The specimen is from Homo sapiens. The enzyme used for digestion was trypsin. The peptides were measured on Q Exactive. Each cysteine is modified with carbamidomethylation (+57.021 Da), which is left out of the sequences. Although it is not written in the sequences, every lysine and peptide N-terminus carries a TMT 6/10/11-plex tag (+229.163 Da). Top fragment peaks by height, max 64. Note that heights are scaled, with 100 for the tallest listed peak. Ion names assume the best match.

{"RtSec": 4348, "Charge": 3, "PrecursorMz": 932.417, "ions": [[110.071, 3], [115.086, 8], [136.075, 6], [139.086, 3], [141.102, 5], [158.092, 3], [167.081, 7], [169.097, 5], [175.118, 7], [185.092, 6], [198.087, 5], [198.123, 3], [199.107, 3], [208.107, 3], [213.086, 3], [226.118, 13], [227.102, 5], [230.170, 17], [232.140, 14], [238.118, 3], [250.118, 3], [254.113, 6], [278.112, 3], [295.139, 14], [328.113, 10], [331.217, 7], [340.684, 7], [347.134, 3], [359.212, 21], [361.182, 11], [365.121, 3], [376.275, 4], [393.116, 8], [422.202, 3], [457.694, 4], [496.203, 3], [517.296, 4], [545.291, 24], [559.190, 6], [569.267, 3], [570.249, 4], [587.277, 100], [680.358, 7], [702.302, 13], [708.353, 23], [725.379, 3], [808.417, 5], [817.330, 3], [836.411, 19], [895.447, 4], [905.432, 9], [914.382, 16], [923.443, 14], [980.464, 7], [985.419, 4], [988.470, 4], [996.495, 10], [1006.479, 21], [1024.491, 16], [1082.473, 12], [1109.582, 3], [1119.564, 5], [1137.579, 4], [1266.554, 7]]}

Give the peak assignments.
mz,ion
175.118,y(1)
232.140,y(2)
361.182,y(3)
587.277,y(5)
702.302,y(6)
817.330,y(7)
914.382,y(8)
457.694,y(8)(2+)
985.419,y(9)
1082.473,y(10)
1266.554,y(12)
359.212,b(1)
545.291,b(2)
708.353,b(3)
836.411,b(4)
923.443,b(5)
1024.491,b(6)
1137.579,b(7)
158.092,y(1)-NH3
569.267,y(5)-H2O
570.249,y(5)-NH3
905.432,b(5)-H2O
1006.479,b(6)-H2O
1119.564,b(7)-H2O
331.217,a(1)
517.296,a(2)
680.358,a(3)
808.417,a(4)
895.447,a(5)
996.495,a(6)
1109.582,a(7)
141.102,PA-CO internal
167.081,PS-H2O internal
169.097,PA internal
185.092,PS internal
198.123,PQ-CO internal
199.107,PE-CO internal
213.086,PD internal
226.118,PQ internal
227.102,PE internal
328.113,PDD internal
393.116,PQS(ph) internal
496.203,PAPDD internal
136.075,Y immonium
230.170,whole tag

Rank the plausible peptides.
EWYQSTIPQS(ph)PSPAPDDPEEGR [95%]

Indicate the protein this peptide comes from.
3',5'-cyclic-AMP phosphodiesterase 4D (PDE4D, Q08499), residues 706 to 727.